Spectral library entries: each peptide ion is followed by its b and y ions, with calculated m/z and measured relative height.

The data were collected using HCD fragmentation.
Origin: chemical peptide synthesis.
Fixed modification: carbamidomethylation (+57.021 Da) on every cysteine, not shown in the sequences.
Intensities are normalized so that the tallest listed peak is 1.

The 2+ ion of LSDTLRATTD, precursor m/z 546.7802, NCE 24
<peaks>
• 134.045 0.15 (y1)
• 201.123 0.82 (b2)
• 235.092 0.69 (y2)
• 316.150 0.15 (b3)
• 336.140 0.06 (y3)
• 343.695 0.01 (b6^2)
• 379.214 0.02 (b7^2)
• 389.209 0.04 (y7^2)
• 407.177 0.04 (y4)
• 417.198 0.17 (b4)
• 429.738 0.09 (b8^2)
• 446.722 0.03 (y8^2)
• 480.261 0.16 (b9^2)
• 490.238 0.12 (y9^2)
• 530.282 0.06 (b5)
• 563.278 0.34 (y5)
• 676.362 0.29 (y6)
• 686.383 0.13 (b6)
• 757.420 0.12 (b7)
• 777.410 0.33 (y7)
• 858.468 0.40 (b8)
• 892.437 1.00 (y8)
• 959.516 0.07 (b9)
• 979.469 0.72 (y9)
</peaks>

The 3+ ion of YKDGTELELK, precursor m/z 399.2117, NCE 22
<peaks>
• 147.113 0.23 (y1)
• 232.611 0.01 (b4^2)
• 251.665 0.24 (y4^2)
• 260.197 0.49 (y2)
• 283.134 0.10 (b5^2)
• 292.166 0.08 (b2)
• 316.187 0.01 (y5^2)
• 347.656 0.22 (b6^2)
• 366.711 0.02 (y6^2)
• 389.239 0.42 (y3)
• 404.198 0.05 (b7^2)
• 407.193 0.02 (b3)
• 452.735 0.02 (y8^2)
• 464.214 0.03 (b4)
• 468.719 0.03 (b8^2)
• 502.324 1.00 (y4)
• 516.782 0.61 (y9^2)
• 565.262 0.12 (b5)
• 631.366 0.37 (y5)
• 694.304 0.30 (b6)
• 732.414 0.02 (y6)
• 807.388 0.04 (b7)
• 904.462 0.03 (y8)
• 936.431 0.03 (b8)
</peaks>

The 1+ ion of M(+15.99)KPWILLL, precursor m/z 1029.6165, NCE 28
<peaks>
• 276.138 0.17 (b2)
• 559.270 0.19 (b4)
• 672.354 0.63 (b5)
• 754.486 1.00 (y6)
• 785.438 0.76 (b6)
• 898.522 0.83 (b7)
</peaks>

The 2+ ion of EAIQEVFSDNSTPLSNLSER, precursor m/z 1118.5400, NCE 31
<peaks>
• 175.119 0.21 (y1)
• 201.087 0.21 (b2)
• 391.194 0.23 (y3)
• 442.230 0.16 (b4)
• 504.278 0.10 (y4)
• 571.272 0.32 (b5)
• 618.321 0.12 (y5)
• 670.341 0.20 (b6)
• 705.353 0.22 (y6)
• 817.409 0.11 (b7)
• 915.489 1.00 (y8)
• 1016.537 0.25 (y9)
• 1103.569 0.23 (y10)
• 1217.612 0.31 (y11)
• 1332.639 0.19 (y12)
• 1419.671 0.58 (y13)
• 1566.740 0.69 (y14)
• 1665.808 0.18 (y15)
</peaks>

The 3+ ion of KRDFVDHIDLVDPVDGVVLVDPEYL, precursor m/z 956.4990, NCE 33
<peaks>
• 132.102 0.13 (y1)
• 285.203 0.03 (b2)
• 295.165 1.00 (y2)
• 400.230 0.06 (b3)
• 424.208 0.04 (y3)
• 449.730 0.08 (b7^2)
• 506.272 0.08 (b8^2)
• 521.261 0.72 (y4)
• 547.299 0.02 (b4)
• 563.786 0.25 (b9^2)
• 620.328 0.18 (b10^2)
• 636.288 0.16 (y5)
• 646.367 0.06 (b5)
• 669.862 0.15 (b11^2)
• 727.375 0.55 (b12^2)
• 761.394 0.30 (b6)
• 775.902 0.10 (b13^2)
• 825.436 0.18 (b14^2)
• 848.440 0.02 (y7)
• 882.949 0.24 (b15^2)
• 898.453 0.07 (b7)
• 911.460 0.62 (b16^2)
• 947.508 0.17 (y8)
• 960.994 0.76 (b17^2)
• 1010.529 0.55 (b18^2)
• 1011.537 0.31 (b8)
• 1067.071 0.35 (b19^2)
• 1103.598 0.02 (y10)
• 1116.605 0.20 (b20^2)
• 1126.564 0.10 (b9)
• 1174.118 0.22 (b21^2)
• 1222.645 0.02 (b22^2)
• 1239.648 0.03 (b10)
• 1287.166 0.07 (b23^2)
• 1338.716 0.06 (b11)
• 1453.743 0.06 (b12)
</peaks>